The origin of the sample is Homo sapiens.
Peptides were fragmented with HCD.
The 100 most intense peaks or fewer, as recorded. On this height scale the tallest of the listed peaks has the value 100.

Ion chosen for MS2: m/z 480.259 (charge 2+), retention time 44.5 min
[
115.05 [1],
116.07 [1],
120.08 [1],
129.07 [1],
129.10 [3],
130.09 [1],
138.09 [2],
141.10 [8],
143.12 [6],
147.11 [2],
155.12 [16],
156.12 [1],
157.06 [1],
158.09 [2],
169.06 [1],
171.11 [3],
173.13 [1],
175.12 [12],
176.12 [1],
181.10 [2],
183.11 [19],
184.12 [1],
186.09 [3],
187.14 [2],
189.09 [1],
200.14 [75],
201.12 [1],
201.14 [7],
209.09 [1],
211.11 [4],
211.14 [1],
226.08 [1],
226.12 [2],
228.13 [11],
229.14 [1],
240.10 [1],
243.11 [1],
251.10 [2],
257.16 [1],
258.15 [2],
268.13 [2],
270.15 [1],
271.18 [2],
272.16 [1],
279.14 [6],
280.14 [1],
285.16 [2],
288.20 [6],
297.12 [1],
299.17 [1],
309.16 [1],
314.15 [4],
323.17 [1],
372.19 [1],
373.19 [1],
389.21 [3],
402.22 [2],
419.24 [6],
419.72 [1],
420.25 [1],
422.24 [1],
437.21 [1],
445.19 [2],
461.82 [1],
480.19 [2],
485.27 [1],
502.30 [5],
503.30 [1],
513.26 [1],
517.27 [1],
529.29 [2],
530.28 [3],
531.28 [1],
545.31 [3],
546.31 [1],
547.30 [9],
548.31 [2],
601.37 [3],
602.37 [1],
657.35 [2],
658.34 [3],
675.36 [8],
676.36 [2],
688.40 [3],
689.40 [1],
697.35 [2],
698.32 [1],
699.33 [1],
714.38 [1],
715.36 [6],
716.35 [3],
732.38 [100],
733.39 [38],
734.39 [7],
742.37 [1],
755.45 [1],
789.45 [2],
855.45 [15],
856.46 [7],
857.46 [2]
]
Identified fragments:
* 175.12 = y1
* 288.20 = y2
* 419.24 = y3
* 547.30 = y4
* 675.36 = y5
* 732.38 = y6
* 228.13 = b2
* 285.16 = b3
* 158.09 = y1-NH3
* 271.18 = y2-NH3
* 402.22 = y3-NH3
* 529.29 = y4-H2O
* 530.28 = y4-NH3
* 658.34 = y5-NH3
* 715.36 = y6-NH3
* 211.11 = b2-NH3
* 268.13 = b3-NH3
* 200.14 = a2
* 257.16 = a3
* 143.12 = int IG-CO
* 171.11 = int IG
* 186.09 = int GQ
* 299.17 = int IGQ
* 314.15 = int GQQ
* 373.19 = int QML
* 445.19 = int GQQM
* 176.12 = y1 13C
* 201.14 = a2 13C
* 229.14 = b2 13C
* 420.25 = y3 13C
* 531.28 = y4-NH3 13C
* 548.31 = y4 13C
* 676.36 = y5 13C
* 733.39 = y6 13C
* 734.39 = y6 13C2
Match: NIGQQMLR
Chance of being right: 0.99
Modifications: none | Chemical formula: C39H70N14O12S | Monoisotopic mass: 958.5018 Da | Intensity explained: 69% | Bonds covered: 6 of 7 | Species: Homo sapiens | Order not fixed by the main ion series: N1-I2